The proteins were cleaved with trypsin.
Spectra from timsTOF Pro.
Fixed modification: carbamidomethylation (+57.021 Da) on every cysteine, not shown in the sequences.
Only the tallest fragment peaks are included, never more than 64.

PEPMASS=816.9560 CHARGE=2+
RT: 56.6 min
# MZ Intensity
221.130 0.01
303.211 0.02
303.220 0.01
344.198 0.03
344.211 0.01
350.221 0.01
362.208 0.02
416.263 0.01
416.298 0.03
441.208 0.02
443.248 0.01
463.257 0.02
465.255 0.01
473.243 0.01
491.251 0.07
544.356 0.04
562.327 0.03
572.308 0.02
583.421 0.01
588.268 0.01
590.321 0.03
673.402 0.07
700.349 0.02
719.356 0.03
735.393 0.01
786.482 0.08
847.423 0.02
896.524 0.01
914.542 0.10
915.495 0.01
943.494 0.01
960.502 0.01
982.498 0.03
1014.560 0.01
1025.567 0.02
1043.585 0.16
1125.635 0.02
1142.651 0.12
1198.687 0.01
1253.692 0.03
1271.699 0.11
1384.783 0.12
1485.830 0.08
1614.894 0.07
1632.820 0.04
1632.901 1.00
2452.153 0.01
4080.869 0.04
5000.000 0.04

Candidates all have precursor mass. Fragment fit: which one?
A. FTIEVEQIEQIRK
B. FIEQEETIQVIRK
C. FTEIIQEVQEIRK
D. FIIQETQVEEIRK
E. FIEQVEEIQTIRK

Final answer: A, FTIEVEQIEQIRK. Ion matches (b and y): 17 for A, 3 for B, 8 for C, 3 for D and 3 for E.

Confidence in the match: 99%
Peak assignments: y2 +RK 303.211, y3 +I 416.298, y4 +Q 544.356, y5 +E 673.402, y6 +I 786.482, y7 +Q 914.542, y8 +E 1043.585, y9 +V 1142.651, y10 +E 1271.699, y11 +I 1384.783, y12 +T 1485.830, b3 +FTI 362.208, b4 +E 491.251, b5 +V 590.321, b6 +E 719.356, b7 +Q 847.423, b8 +I 960.502, y7-H2O 896.524, y8-H2O 1025.567, y9-NH3 1125.635, y10-H2O 1253.692, b3-H2O 344.198, b4-H2O 473.243, b5-H2O 572.308, b12-NH3++ 735.393, a2 221.130, a4 463.257, a5 562.327, p 1632.901, internal TIEV 443.248